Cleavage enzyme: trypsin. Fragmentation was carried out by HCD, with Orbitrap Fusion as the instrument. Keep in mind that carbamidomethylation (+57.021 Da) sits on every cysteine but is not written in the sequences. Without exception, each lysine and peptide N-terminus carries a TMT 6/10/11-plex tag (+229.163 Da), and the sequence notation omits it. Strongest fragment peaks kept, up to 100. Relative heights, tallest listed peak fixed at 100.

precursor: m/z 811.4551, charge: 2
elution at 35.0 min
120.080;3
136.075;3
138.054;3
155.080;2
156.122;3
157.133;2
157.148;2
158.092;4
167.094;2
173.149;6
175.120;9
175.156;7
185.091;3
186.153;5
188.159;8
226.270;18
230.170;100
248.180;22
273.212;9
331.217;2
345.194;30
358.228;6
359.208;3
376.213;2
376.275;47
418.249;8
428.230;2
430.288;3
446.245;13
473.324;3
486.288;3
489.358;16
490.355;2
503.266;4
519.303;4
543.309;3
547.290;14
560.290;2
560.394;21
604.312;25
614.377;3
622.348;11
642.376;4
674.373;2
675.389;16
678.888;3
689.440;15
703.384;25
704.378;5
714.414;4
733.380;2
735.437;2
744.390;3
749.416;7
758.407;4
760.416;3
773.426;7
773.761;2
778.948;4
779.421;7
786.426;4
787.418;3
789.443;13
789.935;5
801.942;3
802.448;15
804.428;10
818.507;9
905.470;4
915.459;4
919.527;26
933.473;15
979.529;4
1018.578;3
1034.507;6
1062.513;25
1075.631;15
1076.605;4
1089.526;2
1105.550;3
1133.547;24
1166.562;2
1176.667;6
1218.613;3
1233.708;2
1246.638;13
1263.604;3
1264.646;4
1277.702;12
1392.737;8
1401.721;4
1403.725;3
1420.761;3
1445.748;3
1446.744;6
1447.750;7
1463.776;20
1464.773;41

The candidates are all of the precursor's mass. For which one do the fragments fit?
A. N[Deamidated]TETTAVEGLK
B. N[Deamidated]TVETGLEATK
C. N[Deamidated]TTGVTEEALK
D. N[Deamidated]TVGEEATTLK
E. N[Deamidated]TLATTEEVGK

Pick C, N[Deamidated]TTGVTEEALK. b and y ions matched to peaks: 8 for A, 6 for B, 18 for C, 8 for D and 6 for E.

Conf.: confident
Identified fragments: tag ion at 230.170, y(1) at 376.275, b(1) at 345.194, y(6) at 919.527, b(8) at 1062.513, b(4) at 604.312, b(5) at 703.384, b(9) at 1133.547, y(3) at 560.394, y(2) at 489.358, a(5) at 675.389, y(4) at 689.440, precursor-H2O 2+ at 802.448, b(7) at 933.473, y(8) at 1075.631, b(3) at 547.290, b(10) at 1246.638, b(2) at 446.245, y(10) at 1277.702, b(6) at 804.428, a(2) at 418.249, y(9) at 1176.667, a(7) at 905.470, a(3) at 519.303, b(7)-H2O at 915.459, b(6)-H2O at 786.426, a(9) at 1105.550, b(2)-H2O at 428.230